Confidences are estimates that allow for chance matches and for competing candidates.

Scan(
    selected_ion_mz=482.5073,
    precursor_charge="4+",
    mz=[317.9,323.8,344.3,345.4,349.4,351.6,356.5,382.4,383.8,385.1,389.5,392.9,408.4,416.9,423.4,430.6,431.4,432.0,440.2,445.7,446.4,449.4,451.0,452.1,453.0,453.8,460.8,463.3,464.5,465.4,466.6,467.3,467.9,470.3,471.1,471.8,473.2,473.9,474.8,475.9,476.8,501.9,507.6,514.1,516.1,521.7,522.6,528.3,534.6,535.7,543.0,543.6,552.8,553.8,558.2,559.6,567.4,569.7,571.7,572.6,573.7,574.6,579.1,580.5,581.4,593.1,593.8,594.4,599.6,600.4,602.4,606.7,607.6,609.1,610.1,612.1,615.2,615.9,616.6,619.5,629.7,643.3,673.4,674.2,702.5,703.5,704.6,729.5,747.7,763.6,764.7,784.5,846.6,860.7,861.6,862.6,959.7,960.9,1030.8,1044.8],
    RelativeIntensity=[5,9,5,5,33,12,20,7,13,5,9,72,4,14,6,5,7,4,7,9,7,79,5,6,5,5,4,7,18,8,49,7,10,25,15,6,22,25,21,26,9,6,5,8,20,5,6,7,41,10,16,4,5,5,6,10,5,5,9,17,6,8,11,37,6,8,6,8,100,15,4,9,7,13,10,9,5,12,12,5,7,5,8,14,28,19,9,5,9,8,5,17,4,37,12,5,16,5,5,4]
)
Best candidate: MGLSDKDIVALSGGHTIGR (confidence 99%)
Theoretical neutral mass: 1925.9993 Da | Share of listed intensity explained: 40% | Bond coverage: 10 of 18 | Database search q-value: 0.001 | Precursor neutral mass: 1926.000 Da | Residues the ladder does not order: D5-I8, G13-H15, T16-R19
Peak assignments:
mz,ion
446.4,y4
349.4,y7^2
784.5,y8
392.9,y8^2
449.4,y9^2
534.6,y11^2
543.0,y16^3
580.5,y17^3
599.6,y18^3
389.5,b4
860.7,b8
959.7,b9
516.1,b10^2
572.6,b11^2
615.9,b12^2
861.6,b8 M+1

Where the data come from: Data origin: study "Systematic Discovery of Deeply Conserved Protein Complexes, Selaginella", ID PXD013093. The sample was sourced from Selaginella moellendorffii. Experimental condition: run type: fraction series; material: green tissue; extract: native protein extract, size exclusion chromatography; fraction: SEC fraction 04. Digest: trypsin. Note that the instrument was Orbitrap Fusion Lumos. Low-resolution MS/MS; allow 0.5 m/z on fragment masses.